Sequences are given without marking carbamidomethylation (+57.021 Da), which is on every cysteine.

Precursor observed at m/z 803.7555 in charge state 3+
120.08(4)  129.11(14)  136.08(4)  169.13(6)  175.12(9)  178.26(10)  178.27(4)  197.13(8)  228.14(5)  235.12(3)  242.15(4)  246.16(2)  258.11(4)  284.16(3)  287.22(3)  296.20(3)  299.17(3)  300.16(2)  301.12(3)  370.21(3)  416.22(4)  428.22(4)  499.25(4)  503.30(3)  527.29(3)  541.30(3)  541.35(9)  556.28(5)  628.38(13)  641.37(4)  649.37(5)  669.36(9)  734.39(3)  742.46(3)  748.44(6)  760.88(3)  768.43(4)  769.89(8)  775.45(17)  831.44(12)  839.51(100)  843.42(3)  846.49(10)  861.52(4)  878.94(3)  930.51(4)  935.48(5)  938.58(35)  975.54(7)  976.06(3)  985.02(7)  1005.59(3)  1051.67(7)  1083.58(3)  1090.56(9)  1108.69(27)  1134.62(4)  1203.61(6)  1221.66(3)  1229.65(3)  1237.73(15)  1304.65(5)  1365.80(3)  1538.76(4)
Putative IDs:
1. LGELHVVLSGENADEAFSPVVAR [99%]
Modifications: none; Theoretical neutral mass: 2408.2336 Da; Mass error: +4.6 ppm; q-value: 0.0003; Protein's organism: Rhizobium etli; Measured neutral mass: 2408.245 Da
Fragment assignments: 120.08 = Imm-F, 175.12 = y1+, 246.16 = y2+, 284.16 = internal SPV, 296.20 = internal PVV, 300.16 = b3+, 301.12 = internal GEN, 541.35 = y5+, 628.38 = y6+, 649.37 = b6+, 748.44 = b7+, 775.45 = y7+, 846.49 = y8+, 861.52 = b8+, 975.54 = y9+, 1005.59 = b10+, 1090.56 = y10+, 1134.62 = b11+

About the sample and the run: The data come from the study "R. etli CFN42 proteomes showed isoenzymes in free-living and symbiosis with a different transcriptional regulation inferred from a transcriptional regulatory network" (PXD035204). Species sampled: Rhizobium etli CFN 42. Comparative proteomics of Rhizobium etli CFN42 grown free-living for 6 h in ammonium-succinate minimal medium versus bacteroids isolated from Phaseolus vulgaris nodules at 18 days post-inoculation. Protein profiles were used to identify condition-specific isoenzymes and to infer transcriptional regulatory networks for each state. Sample details: strain: CFN42; material: bacteroids from root nodules; setting: symbiosis with Phaseolus vulgaris; time: 18 days post-inoculation. Peptides were produced with trypsin as the protease. Run on LTQ, fragmented with HCD.